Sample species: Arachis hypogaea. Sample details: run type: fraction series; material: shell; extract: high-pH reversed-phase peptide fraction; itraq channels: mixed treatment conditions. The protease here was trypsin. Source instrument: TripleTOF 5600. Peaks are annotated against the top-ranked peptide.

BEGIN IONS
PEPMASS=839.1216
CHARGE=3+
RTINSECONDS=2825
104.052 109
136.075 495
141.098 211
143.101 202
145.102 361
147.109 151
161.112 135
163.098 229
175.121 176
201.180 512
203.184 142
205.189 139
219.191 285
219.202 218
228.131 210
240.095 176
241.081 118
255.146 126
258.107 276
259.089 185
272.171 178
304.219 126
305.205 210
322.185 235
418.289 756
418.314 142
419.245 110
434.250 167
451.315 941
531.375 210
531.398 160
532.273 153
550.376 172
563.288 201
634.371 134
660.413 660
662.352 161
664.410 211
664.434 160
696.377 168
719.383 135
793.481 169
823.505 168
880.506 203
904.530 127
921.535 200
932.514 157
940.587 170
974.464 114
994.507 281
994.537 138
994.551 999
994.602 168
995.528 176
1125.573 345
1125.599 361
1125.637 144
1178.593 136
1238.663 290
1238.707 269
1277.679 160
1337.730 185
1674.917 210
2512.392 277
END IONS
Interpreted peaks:
- b6, 994.551
- y1, 451.315
- b1, 418.289
- b3, 660.413
- Y immonium, 136.075
- b7, 1125.599
- b8, 1238.663
- b2, 531.375
- b5, 880.506
- y5, 921.535
- b9, 1337.730
- y2, 550.376
- y4, 793.481
- y3, 664.434
- y8, 1277.679
- M immonium, 104.052
Assignment: [+304.2054]-LLEYGNMLVQEQENVK[+304.2054] (prob. 99%)
Modified residues: an iTRAQ 8-plex tag on the N-terminus and an iTRAQ 8-plex tag on K16
Elemental formula: C97[13C]14H183N27[15N]2O34S
Calculated monoisotopic mass: 2514.3613 Da
Precursor error: -7.3 ppm
Explained intensity: 40%
Backbone bonds with an ion: 13 of 15
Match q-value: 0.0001
Measured neutral mass: 2514.343 Da
Residues the ladder does not order: Y4-G5, Q10-E11